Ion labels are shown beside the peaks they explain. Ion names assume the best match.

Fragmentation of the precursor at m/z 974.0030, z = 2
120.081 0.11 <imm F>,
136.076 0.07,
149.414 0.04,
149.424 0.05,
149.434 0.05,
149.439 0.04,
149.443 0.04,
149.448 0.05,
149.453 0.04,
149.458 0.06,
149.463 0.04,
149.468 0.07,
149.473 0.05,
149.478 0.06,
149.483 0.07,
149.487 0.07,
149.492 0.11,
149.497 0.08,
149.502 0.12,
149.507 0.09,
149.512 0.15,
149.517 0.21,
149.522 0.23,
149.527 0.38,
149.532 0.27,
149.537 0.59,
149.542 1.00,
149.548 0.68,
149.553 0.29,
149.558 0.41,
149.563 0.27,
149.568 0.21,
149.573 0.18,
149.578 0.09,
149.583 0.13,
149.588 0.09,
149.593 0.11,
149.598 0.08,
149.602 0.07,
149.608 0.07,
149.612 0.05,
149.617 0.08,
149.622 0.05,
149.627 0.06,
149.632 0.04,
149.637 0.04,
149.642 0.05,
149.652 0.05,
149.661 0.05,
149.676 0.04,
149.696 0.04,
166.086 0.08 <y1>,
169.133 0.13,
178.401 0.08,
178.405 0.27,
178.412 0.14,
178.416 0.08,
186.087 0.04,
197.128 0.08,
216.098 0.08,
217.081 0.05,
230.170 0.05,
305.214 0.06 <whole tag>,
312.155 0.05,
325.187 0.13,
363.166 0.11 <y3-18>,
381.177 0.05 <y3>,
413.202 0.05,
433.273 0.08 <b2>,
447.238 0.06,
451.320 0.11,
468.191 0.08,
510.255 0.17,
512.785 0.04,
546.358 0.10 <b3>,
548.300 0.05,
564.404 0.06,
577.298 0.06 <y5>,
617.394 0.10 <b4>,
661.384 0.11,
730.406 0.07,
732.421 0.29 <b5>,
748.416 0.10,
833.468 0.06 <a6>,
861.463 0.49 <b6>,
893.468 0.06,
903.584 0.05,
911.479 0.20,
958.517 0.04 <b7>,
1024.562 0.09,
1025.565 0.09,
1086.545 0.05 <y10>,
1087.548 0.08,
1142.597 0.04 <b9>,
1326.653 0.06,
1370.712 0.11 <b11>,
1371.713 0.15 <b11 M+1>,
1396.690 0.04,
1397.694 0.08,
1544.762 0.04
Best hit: [TMTpro]-GALADEPPSLDPVQSF (prob. 80%)

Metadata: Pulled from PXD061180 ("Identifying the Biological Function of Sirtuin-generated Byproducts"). Origin (species): Homo sapiens. The sample: strain: HCT116; material: cell lysate; extract: soluble fraction after 48-58 °C heat gradient; multiplexed treatments: water control, O-acetyl-ADP-ribose, ADP-ribose, nicotinamide, NAD, AMP (1 mM each). Digest: trypsin. Measured on Orbitrap Fusion Lumos (HCD).